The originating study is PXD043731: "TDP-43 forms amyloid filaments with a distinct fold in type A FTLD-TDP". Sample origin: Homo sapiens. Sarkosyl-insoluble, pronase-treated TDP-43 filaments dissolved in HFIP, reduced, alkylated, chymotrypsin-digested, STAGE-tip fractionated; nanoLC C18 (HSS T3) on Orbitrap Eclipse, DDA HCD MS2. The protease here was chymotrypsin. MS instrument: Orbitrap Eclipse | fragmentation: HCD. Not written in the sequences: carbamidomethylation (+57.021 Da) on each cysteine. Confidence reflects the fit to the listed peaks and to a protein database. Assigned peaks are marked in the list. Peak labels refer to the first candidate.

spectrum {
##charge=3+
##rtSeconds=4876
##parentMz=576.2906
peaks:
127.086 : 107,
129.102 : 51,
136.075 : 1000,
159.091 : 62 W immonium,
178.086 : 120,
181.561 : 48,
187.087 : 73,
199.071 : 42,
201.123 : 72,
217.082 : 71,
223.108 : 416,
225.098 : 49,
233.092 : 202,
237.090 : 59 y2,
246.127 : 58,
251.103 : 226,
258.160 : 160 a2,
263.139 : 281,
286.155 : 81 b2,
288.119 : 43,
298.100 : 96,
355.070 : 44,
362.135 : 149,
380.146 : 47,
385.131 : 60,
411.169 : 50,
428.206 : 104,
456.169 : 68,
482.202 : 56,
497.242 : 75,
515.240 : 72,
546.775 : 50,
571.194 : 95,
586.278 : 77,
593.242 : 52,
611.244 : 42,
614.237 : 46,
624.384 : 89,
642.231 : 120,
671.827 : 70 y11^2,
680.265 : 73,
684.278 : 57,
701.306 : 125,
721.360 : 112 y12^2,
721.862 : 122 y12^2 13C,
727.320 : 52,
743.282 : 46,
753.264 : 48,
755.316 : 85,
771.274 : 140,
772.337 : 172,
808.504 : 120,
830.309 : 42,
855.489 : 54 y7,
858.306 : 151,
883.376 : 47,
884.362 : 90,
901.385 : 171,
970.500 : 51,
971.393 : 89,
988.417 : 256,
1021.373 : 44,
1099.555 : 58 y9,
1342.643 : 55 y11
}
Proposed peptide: VWVNEEDHLRVISM, high, 90%
Theoretical neutral mass: 1725.8508 Da | Share of listed intensity explained: 12% | Cleavages seen: 5 of 13 | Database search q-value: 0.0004 | Stretches of unproven order: V1-W2, N4-E5, E6-D7, H8-I12, S13-M14